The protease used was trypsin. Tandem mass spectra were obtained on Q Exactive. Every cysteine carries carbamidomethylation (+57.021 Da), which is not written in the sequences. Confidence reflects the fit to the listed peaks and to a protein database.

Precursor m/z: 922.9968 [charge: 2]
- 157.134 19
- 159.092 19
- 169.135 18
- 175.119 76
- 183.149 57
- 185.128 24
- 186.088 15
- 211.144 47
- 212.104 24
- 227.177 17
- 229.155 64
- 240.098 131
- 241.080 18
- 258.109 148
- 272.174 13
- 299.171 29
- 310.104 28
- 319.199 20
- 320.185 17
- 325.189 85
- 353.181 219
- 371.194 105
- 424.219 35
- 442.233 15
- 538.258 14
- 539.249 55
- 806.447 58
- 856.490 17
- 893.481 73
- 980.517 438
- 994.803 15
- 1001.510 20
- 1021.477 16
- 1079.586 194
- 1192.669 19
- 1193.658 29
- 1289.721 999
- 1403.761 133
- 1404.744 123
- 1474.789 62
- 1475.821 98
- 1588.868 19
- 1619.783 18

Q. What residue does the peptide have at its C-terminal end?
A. R = arginine.

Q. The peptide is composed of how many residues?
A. The peptide is 17 residues long.

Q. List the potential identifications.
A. EQLANPIVSSGNSLFLR
Match probability: 0.99

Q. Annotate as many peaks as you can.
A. 157.134 internal LA-CO, 175.119 y1+, 183.149 internal PI-CO, 185.128 internal LA, 186.088 internal AN, 211.144 internal PI, 212.104 internal NP, 240.098 b2-H2O+, 241.080 b2-NH3+, 258.109 b2+, 299.171 internal LAN, 325.189 internal NPI, 353.181 b3-H2O+, 371.194 b3+, 424.219 b4-H2O+, 442.233 b4+, 538.258 b5-H2O+, 539.249 b5-NH3+, 806.447 y7+, 893.481 y8+, 980.517 y9+, 1079.586 y10+, 1192.669 y11+, 1289.721 y12+, 1403.761 y13+, 1474.789 y14+

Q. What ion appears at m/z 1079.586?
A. The ion y10+ accounts for m/z 1079.586: the last 10 residues (VSSGNSLFLR), charge 1+.

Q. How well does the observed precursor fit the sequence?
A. We calculate m/z 922.9969, so the error is -0.1 ppm.

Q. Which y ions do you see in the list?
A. y1, y7, y8, y9, y10, y11, y12, y13 and y14.